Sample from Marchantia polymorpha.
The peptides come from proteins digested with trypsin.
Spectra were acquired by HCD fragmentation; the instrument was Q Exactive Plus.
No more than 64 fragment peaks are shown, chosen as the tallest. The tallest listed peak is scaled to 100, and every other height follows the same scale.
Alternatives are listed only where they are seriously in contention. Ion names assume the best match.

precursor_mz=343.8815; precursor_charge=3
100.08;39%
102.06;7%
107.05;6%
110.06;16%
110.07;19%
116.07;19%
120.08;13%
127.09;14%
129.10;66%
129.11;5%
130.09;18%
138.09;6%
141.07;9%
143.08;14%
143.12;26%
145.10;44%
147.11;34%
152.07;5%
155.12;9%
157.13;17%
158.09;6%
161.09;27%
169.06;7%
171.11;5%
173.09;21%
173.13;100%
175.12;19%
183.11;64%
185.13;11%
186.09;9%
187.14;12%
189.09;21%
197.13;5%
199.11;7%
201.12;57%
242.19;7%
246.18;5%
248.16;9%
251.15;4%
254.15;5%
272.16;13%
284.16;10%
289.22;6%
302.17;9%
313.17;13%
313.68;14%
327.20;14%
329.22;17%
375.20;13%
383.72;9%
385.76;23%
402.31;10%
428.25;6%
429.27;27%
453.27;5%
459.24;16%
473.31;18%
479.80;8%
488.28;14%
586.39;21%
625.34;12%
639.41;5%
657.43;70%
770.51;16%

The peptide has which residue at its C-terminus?
Lysine, written K.

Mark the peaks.
147.11 -> y1, 248.16 -> y2, 473.31 -> y4, 586.39 -> y5, 657.43 -> y6, 329.22 -> y6 2+, 770.51 -> y7, 385.76 -> y7 2+, 429.27 -> y8 2+, 479.80 -> y9 2+, 173.09 -> b2, 129.10 -> y1-H2O, 130.09 -> y1-NH3, 116.07 -> y2-NH3 2+, 327.20 -> y3-H2O, 639.41 -> y6-H2O, 145.10 -> a2, 254.15 -> SLA-H2O internal, 272.16 -> SLA internal, 284.16 -> TSL-H2O internal, 302.17 -> TSL internal

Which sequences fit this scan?
#1 ATSLALKPTK 99%

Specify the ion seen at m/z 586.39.
The m/z 586.39 peak is y5, meaning the last 5 residues (LKPTK), charge 1+.

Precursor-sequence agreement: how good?
The error is -0.3 ppm, given a calculated m/z of 343.8816.

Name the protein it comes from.
Probable glucan 1,3-alpha-glucosidase (AXG93_2139s1020, A0A176WKH6), residues 267 to 276.